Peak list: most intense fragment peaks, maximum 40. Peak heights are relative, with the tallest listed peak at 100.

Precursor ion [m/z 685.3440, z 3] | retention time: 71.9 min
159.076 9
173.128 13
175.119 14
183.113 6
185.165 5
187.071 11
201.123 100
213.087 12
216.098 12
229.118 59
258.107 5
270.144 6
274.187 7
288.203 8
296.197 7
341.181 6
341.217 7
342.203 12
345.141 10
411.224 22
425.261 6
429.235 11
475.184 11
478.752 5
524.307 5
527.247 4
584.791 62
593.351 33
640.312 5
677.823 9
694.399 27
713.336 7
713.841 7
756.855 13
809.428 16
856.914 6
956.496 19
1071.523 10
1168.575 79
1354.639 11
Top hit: DIISLSAGEPDFDTPAHIR (prob. 99%)
Chemical formula: C90H140N24O31
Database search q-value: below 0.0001
Protein: Aminotransferase (Pden_0938, A1B0K5)
Protein positions: 32-50
Stretches of unproven order: D1-I2, G8-E9, P15-A16
Ions assigned:
* 159.076 = internal-SA
* 175.119 = y1
* 187.071 = internal-GE
* 201.123 = a2
* 213.087 = internal-PD
* 216.098 = internal-SAG
* 229.118 = b2
* 258.107 = internal-AGE
* 270.144 = internal-TPA
* 288.203 = y2
* 342.203 = b3
* 345.141 = internal-SAGE
* 411.224 = b4-H2O
* 425.261 = y3
* 429.235 = b4
* 475.184 = internal-PDFD
* 478.752 = y8²⁺
* 524.307 = b5-H2O
* 584.791 = y10²⁺
* 593.351 = y5
* 640.312 = y11-H2O²⁺
* 677.823 = y12²⁺
* 694.399 = y6
* 713.336 = y13²⁺
* 713.841 = y13²⁺ M+1
* 756.855 = y14²⁺
* 809.428 = y7
* 856.914 = y16²⁺
* 956.496 = y8
* 1071.523 = y9
* 1168.575 = y10
* 1354.639 = y12

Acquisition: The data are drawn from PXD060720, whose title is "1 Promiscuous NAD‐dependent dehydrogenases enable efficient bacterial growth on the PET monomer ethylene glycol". Sample organism: Paracoccus denitrificans SD1. Conditions of this sample: material: cells. The proteins had been digested by trypsin. Acquisition: HCD on Orbitrap Exploris 480.